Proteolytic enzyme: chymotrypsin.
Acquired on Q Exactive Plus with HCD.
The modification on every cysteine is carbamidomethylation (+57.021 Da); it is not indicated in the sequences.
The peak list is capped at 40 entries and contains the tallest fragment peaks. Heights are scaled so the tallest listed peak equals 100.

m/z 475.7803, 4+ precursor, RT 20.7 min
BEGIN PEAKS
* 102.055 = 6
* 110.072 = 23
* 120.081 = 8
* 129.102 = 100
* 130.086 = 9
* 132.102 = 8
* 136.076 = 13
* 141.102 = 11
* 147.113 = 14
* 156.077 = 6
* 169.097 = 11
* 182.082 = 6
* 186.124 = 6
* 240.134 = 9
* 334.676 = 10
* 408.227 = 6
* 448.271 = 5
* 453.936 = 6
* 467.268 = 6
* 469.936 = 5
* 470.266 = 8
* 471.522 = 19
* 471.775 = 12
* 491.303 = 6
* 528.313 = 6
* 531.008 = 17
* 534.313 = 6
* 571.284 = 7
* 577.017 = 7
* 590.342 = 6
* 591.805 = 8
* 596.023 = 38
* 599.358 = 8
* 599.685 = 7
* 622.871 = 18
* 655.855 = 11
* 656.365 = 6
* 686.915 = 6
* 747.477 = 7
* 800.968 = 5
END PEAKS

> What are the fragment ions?
y_1 = 147.113 | y_4 = 448.271 | y_11++ = 622.871 | y_12++ = 686.915 | y_13+++ = 491.303 | y_14++ = 800.968 | y_14+++ = 534.313 | y_15+++ = 577.017 | y_16+++ = 596.023 | b_6 = 656.365 | y_1-H2O = 129.102 | y_1-NH3 = 130.086 | p-NH3++++ = 471.522 | imm E = 102.055 | p-NH3++++ iso1 = 471.775

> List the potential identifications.
1. NGKEVKGKRINVELSTK	almost certain

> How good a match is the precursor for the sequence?
Calc. m/z 475.7798, error +1.0 ppm.

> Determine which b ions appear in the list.
b6.

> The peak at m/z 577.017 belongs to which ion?
The signal at m/z 577.017 corresponds to y_15+++, namely the last 15 residues (KEVKGKRINVELSTK), charge 3+.